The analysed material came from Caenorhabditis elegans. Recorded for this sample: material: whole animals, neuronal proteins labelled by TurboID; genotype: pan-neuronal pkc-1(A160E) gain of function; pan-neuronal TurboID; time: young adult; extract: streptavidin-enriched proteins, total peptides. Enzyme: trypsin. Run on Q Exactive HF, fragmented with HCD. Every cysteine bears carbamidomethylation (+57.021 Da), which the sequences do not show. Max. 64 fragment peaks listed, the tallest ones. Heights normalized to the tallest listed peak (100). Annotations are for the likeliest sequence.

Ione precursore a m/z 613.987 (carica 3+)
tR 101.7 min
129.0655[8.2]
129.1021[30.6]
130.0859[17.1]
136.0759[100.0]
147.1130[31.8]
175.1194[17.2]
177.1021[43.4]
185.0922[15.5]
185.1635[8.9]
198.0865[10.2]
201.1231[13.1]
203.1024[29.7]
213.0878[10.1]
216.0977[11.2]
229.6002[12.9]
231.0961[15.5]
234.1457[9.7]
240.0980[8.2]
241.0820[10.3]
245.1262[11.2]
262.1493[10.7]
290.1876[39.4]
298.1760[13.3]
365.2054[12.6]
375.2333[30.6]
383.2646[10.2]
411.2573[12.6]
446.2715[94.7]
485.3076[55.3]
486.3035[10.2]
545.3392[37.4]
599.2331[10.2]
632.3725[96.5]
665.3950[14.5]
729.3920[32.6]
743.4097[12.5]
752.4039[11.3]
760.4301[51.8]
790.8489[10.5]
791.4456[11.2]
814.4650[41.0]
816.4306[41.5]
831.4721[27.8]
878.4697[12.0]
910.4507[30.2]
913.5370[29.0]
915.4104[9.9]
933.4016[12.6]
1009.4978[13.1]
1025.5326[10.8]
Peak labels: 175.1194 y1, 245.1262 y2-NH3, 262.1493 y2, 298.1760 b3, 375.2333 y3, 383.2646 a4, 411.2573 b4, 446.2715 y4, 545.3392 y5, 599.2331 PDEQE internal, 632.3725 y6, 743.4097 y7-NH3, 760.4301 y7, 831.4721 y8, 1009.4978 b9
Candidates, best first:
1. IPSLPDEQEAQSVALSR	secure
Modified residues: none
Intensity explained: 37%
Bond coverage: 10 of 16
From protein: CaDmium Responsive (cdr-4, G5EDZ7)
Residues: 119-135
Looks chimeric with: AKVDLSTVVLSPM[Oxidation]PGAIK, 3+, precursor 614.69. Ions: 147.1130 y1, 485.3076 y5, 729.3920 y7, 814.4650 b8, 816.4306 y8, 913.5370 b9